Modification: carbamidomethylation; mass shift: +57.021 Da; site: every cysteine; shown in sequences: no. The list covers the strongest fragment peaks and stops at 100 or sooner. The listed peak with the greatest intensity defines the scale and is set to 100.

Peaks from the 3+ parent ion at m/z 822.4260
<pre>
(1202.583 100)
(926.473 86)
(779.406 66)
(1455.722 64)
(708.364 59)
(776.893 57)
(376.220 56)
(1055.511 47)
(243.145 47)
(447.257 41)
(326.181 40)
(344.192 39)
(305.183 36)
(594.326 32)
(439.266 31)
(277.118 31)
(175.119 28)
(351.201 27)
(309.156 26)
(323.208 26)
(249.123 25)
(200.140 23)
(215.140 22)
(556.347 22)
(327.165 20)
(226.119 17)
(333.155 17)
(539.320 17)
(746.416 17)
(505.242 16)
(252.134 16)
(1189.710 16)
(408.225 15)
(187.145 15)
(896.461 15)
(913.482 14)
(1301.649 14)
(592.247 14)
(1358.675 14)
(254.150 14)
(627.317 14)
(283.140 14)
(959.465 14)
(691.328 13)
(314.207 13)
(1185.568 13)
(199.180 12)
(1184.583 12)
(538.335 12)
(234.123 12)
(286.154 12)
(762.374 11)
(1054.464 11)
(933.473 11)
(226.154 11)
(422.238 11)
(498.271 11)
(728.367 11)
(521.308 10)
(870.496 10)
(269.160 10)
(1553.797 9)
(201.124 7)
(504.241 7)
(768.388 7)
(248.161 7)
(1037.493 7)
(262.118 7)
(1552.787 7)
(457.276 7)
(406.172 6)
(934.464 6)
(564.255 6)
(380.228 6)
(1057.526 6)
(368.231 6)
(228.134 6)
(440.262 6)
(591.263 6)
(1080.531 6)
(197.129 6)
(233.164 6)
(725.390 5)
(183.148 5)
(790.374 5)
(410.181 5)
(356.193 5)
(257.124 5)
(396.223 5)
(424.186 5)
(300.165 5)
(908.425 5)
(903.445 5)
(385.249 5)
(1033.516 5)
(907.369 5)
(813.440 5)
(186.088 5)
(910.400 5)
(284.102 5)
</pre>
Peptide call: AK[Carbamyl]TIVWNGPPGVFEFANFAAGTK
Probability correct: 0.90
Could also be: none found
Modifications: carbamylation on K2; Molecular formula: C116H169N29O31; Monoisotopic mass: 2464.2539 Da; Mass error: +0.9 ppm; Explained intensity: 75%; Bond coverage: 18 of 22; Protein match: Phosphoglycerate kinase (DPMN_103136, A0A9D4H9A4); Observed mass: 2464.256 Da
Peaks accounted for: 1202.58: y_11; 926.47: y_9; 779.41: y_8; 1455.72: y_14; 708.36: y_7; 776.89: y_15++; 376.22: y_4; 1055.51: y_10; 243.15: b_2; 447.26: y_5; 326.18: b_3-H2O; 344.19: b_3; 305.18: y_3; 594.33: y_6; 439.27: b_4-H2O; 277.12: internal FE; 351.20: internal PPGV; 309.16: internal GPPG; 249.12: internal FE-CO; 215.14: internal TI; 556.35: b_5; 327.17: b_3-NH3; 226.12: b_2-NH3; 333.16: internal FAN; 539.32: b_5-NH3; 252.13: internal GPP; 187.15: internal TI-CO; 896.46: b_8-NH3; 913.48: b_8; 1301.65: y_12; 1358.68: y_13; 254.15: internal PGV; 627.32: internal PPGVFE; 314.21: internal TIV; 1185.57: y_11-NH3; 1184.58: y_11-H2O; 538.34: b_5-H2O; 234.12: internal NF-CO; 286.15: internal VW; 762.37: y_8-NH3; 498.27: internal PPGVF; 728.37: y_14++; 1553.80: y_15 isotope; 768.39: y_15-NH3++; 248.16: y_2; 1037.49: y_10-H2O; 262.12: internal NF; 1552.79: y_15; 457.28: b_4; 197.13: internal TI-H2O; 725.39: b_6-NH3; 424.19: internal FEF; 186.09: internal AN

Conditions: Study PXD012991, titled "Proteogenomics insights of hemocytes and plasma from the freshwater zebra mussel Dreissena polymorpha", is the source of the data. Sample: Dreissena polymorpha. enzyme=trypsin. Measured on Q Exactive.